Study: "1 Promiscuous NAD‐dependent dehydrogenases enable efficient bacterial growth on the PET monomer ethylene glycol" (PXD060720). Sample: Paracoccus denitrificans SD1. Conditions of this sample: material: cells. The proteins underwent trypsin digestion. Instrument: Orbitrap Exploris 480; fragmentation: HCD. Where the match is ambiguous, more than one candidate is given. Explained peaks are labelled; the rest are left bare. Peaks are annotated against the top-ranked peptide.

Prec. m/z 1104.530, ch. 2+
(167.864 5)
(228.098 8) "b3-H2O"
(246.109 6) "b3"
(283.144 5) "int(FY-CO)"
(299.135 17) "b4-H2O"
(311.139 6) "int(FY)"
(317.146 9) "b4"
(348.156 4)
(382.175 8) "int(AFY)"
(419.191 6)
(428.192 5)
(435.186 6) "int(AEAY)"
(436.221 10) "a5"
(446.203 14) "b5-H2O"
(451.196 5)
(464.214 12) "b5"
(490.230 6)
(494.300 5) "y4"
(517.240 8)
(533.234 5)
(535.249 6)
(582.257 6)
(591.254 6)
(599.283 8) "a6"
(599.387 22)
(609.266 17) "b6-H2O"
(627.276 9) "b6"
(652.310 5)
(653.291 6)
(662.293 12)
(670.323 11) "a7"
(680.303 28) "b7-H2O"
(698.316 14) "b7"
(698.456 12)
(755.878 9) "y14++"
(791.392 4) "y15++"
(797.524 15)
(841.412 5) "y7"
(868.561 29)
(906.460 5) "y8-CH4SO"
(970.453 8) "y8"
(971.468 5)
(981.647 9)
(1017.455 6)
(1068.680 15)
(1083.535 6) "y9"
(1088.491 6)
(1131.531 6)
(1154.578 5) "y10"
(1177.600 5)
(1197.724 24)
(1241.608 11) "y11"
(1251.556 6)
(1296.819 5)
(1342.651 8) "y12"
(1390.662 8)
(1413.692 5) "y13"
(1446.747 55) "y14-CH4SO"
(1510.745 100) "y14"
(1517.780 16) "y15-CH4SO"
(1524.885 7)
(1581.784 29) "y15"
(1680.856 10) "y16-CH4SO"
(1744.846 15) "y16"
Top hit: TGSAFYAPATSAIEM(+15.99)AEAYLK
Posterior probability: 0.99
Other candidates: none
PTMs: oxidation on M15 | Chemical formula: C99H150N22O33S | Calculated mass: 2207.0456 Da | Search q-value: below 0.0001 | Protein match: Malate dehydrogenase (mdh, A1AZH9) | Location: 228-248 | Species: Paracoccus denitrificans